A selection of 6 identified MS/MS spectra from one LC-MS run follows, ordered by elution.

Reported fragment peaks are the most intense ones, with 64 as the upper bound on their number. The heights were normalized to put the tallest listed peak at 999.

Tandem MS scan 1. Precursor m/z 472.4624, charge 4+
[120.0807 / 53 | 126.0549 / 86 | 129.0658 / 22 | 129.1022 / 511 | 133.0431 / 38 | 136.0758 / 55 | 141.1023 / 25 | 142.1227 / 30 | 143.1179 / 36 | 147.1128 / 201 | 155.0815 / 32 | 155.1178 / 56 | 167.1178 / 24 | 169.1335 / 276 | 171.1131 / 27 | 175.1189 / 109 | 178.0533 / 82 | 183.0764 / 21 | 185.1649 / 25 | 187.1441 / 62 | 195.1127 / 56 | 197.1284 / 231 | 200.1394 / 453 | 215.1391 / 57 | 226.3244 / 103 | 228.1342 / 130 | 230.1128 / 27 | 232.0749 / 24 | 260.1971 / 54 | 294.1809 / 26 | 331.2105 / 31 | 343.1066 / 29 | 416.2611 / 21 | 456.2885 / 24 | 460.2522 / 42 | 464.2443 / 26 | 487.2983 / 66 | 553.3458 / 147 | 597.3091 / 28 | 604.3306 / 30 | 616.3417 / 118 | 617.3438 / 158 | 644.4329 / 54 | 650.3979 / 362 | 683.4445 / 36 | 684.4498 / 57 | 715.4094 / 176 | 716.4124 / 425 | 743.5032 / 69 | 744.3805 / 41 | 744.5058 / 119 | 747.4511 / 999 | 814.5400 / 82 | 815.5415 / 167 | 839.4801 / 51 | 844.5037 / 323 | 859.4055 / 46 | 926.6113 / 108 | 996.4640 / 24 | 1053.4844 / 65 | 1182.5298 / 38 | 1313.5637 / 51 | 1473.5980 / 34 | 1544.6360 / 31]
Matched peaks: y1 (175.1189), y3 (331.2105), y4 (460.2522), y5 (597.3091), y6 (744.3805), y7 (859.4055), y8 (996.4640), y9 (1053.4844), y10 (1182.5298), y11 (1313.5637), y12 (1473.5980), y13 (1544.6360), b2 (215.1391), b2-H2O (197.1284), a2 (187.1441), imm. F (120.0807), imm. C(cam) (133.0431)
Peptide candidates:
- LTQAC[Carbamidomethyl]MEGHDFHEGVR | 0.90
Protein: 3-hydroxyisobutyryl-CoA hydrolase, mitochondrial (Hibch, Q5XIE6)
Likely also present: KAVGITLIK, 2+, precursor 471.82. Ions: y1 (147.1128), b2 (200.1394), y2 (260.1971), y6 (644.4329), b7 (683.4445), y7 (743.5032), y8 (814.5400)

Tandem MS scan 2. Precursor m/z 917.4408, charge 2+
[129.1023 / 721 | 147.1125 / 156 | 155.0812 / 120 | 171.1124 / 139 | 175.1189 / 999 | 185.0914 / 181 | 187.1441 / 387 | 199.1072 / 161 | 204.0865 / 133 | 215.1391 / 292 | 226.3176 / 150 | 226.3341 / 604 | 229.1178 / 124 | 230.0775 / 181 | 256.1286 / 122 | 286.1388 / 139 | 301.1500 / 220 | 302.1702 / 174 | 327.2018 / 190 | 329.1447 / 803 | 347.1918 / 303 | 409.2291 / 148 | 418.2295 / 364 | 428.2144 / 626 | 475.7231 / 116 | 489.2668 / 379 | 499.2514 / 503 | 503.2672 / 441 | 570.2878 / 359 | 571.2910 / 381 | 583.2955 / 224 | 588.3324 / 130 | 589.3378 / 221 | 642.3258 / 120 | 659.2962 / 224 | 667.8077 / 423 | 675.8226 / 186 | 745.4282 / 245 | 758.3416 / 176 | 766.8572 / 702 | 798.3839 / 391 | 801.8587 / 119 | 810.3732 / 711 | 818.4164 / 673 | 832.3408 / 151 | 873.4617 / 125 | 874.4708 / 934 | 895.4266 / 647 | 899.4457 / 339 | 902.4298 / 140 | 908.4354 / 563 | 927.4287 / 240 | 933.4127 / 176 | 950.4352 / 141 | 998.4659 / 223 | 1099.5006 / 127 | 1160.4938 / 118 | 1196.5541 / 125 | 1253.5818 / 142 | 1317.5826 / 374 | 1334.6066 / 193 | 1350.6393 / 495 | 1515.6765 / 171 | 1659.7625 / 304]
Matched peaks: y1 (175.1189), y4 (503.2672), y8 (950.4352), y8++ (475.7231), y12 (1334.6066), y12++ (667.8077), y14++ (766.8572), y15++ (810.3732), b2 (215.1391), b3 (302.1702), b16 (1659.7625), y8-NH3 (933.4127), y12-NH3 (1317.5826), y12-NH3++ (659.2962), y14-NH3 (1515.6765), y14-NH3++ (758.3416), y15-NH3++ (801.8587), a2 (187.1441), precursor-H2O++ (908.4354), int(PSA) (256.1286), int(SPT) (286.1388)
Peptide candidates:
- TLSPTPSAEGFQDGRDR | 0.90
Protein: Actin-binding LIM protein 1 (Ablim1, A0A8I5Y6A1)

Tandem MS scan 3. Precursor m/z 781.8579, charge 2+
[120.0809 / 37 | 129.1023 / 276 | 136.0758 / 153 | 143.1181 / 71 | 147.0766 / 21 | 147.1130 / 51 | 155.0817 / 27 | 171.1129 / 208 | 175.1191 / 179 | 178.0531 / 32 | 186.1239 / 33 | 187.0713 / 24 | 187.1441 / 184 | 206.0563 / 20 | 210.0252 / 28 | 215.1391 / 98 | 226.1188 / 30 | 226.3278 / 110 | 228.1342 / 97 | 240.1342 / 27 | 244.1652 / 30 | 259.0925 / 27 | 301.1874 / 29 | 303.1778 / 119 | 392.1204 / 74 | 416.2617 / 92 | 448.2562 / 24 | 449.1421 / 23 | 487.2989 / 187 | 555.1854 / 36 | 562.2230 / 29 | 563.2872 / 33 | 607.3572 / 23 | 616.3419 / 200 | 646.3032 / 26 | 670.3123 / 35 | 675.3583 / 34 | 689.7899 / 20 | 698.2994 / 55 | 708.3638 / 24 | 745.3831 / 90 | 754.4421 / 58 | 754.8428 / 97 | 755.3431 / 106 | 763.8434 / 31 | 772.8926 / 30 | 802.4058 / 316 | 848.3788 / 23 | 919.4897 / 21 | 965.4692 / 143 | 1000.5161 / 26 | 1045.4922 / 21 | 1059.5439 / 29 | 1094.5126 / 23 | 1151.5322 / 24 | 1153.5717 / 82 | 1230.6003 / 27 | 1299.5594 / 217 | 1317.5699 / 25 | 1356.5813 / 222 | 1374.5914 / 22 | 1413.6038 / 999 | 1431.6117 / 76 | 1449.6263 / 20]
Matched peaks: y1 (175.1191), y2 (303.1778), y3 (416.2617), y12 (1449.6263), b2 (171.1129), y11-H2O (1374.5914), y12-H2O (1431.6117), a2 (143.1181)
Peptide candidates:
- IGDELDNNM[Oxidation]ELQR | 0.85

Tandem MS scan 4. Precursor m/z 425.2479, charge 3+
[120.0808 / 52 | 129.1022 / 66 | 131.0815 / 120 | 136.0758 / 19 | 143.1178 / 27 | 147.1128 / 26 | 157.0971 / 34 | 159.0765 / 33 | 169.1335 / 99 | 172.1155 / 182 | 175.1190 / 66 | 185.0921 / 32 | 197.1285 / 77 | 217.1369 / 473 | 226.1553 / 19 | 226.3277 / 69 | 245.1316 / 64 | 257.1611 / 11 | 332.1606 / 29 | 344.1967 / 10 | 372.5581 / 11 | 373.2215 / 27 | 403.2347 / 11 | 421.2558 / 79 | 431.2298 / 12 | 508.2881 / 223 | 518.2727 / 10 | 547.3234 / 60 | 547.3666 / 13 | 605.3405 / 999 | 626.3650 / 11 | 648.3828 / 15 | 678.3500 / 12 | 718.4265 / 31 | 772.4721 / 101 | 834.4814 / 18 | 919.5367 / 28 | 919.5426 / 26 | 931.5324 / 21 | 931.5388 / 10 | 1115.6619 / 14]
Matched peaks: y1 (147.1128), y5 (547.3234), y7 (772.4721), y8 (919.5426), y10 (1115.6619), y10+++ (372.5581), b2 (159.0765), y1-H2O (129.1022), a2 (131.0815), imm. F (120.0808)
Peptide candidates:
- SAPVFPKPFGVK | 0.90
Protein: ADP-ribosylhydrolase ARH1 (Adprh, Q02589)

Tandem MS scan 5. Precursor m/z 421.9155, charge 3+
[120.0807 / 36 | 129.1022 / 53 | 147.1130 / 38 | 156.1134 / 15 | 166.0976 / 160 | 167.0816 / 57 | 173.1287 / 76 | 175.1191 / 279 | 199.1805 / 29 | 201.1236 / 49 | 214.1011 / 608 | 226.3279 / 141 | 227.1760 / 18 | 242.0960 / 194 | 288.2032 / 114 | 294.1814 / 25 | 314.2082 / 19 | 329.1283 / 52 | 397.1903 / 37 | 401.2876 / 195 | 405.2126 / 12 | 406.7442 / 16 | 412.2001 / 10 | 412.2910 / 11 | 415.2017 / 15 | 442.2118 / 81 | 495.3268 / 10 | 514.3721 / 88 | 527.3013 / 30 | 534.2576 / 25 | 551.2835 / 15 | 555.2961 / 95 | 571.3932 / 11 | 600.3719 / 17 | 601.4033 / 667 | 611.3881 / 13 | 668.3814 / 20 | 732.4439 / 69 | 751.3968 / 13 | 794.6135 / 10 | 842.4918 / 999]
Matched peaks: y1 (147.1130), y2 (294.1814), y4 (551.2835), y6 (751.3968), b4 (412.2910), b6 (600.3719), y1-H2O (129.1022), y3-H2O (405.2126), y4-NH3 (534.2576), b5-H2O (495.3268), imm. F (120.0807)
Peptide candidates:
- KLGITSLQEFK | 0.90
Protein: Tumor protein D52 (Tpd52, A0ABK0LBP7)

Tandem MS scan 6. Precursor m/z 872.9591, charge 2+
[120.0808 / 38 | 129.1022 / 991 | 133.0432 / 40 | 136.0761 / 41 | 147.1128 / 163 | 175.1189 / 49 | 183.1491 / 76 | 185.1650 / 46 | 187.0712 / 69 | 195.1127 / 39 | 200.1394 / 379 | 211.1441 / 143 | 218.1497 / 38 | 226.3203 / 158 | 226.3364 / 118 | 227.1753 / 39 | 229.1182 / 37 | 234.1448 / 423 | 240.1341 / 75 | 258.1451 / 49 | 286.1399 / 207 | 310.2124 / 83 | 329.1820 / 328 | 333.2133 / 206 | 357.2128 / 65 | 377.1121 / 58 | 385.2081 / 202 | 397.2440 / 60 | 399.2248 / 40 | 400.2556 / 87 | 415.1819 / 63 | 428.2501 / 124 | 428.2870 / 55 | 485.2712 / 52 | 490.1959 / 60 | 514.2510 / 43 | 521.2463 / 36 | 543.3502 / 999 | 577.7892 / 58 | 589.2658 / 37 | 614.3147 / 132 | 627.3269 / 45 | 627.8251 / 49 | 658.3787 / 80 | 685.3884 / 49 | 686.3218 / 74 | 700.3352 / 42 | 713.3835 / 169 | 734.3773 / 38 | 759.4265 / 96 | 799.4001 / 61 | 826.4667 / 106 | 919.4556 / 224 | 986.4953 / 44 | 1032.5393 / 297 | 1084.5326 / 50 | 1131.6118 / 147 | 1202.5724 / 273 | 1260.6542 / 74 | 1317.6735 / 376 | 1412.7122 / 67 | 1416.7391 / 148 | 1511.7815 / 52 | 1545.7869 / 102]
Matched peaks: y1 (147.1128), y2 (234.1448), y3 (333.2133), y5 (543.3502), y6 (658.3787), y7 (759.4265), y8 (919.4556), y9 (1032.5393), y10 (1131.6118), y11 (1260.6542), y12 (1317.6735), y13 (1416.7391), y14 (1545.7869), b2 (200.1394), b3 (329.1820), b4 (428.2501), b5 (485.2712), b6 (614.3147), b7 (713.3835), b8 (826.4667), b9 (986.4953), b11 (1202.5724), b13 (1412.7122), b14 (1511.7815), y1-H2O (129.1022), y4-H2O (428.2870), a4 (400.2556), a7 (685.3884), int(PL-CO) (183.1491), int(GE) (187.0712), int(PL) (211.1441), int(EV) (229.1182), int(KE-H2O) (240.1341), int(KE) (258.1451), int(EVG) (286.1399), int(PLV) (310.2124), int(KEV) (357.2128), int(C[Carbamidomethyl]TD) (377.1121), int(VGEV) (385.2081), int(PLVS) (397.2440), int(GEVL) (399.2248), int(EVGE) (415.1819), int(LC[Carbamidomethyl]TD) (490.1959), imm. C(cam) (133.0432)
Peptide candidates:
- AKEVGEVLC[Carbamidomethyl]TDPLVSK | 0.99
Protein: Succinate-semialdehyde dehydrogenase, mitochondrial (Aldh5a1, P51650)

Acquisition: The analysed material came from Rattus norvegicus. Recorded for this sample: strain: Brown Norway; material: visual cortex; treatment: orchiectomy. The proteins were cleaved with trypsin. Acquisition was done on Orbitrap Exploris 480.